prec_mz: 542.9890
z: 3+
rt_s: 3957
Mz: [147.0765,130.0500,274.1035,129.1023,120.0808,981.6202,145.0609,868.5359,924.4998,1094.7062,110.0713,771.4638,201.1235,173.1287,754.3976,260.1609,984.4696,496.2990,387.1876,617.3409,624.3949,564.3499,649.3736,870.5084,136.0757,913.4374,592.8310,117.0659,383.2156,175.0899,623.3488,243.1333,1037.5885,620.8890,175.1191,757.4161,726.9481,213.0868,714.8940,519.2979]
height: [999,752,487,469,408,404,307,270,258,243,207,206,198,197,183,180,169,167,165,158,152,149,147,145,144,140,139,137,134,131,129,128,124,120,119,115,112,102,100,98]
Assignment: SGELLTRLKQIGALQ
Posterior probability: 99%
Other possibilities: none in contention
Share of listed intensity explained: 41%; Bonds covered: 8 of 14; Source protein: Glutaredoxin-1 (GLRX, P35754); Organism: Homo sapiens; Neutral mass: 1625.945 Da; Residues the ladder does not order: S1-G2, T6-R7, K9-A13
Assignments: 117.0659 a2, 130.0500 y1-NH3, 145.0609 b2, 147.0765 y1, 243.1333 y2-NH3, 260.1609 y2, 274.1035 b3, 387.1876 b4, 564.3499 y10²⁺, 620.8890 y11²⁺, 757.4161 b7, 870.5084 b8

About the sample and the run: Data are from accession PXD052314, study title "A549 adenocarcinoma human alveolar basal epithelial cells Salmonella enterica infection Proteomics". Organisms in this study: Escherichia coli and Homo sapiens. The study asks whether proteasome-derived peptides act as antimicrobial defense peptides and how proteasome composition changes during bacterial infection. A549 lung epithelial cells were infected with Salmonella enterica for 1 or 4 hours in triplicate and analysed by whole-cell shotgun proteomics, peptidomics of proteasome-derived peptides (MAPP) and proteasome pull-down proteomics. Digestion: none; peptides measured without protease treatment. Fragmentation by HCD; spectra measured on Orbitrap Exploris 480.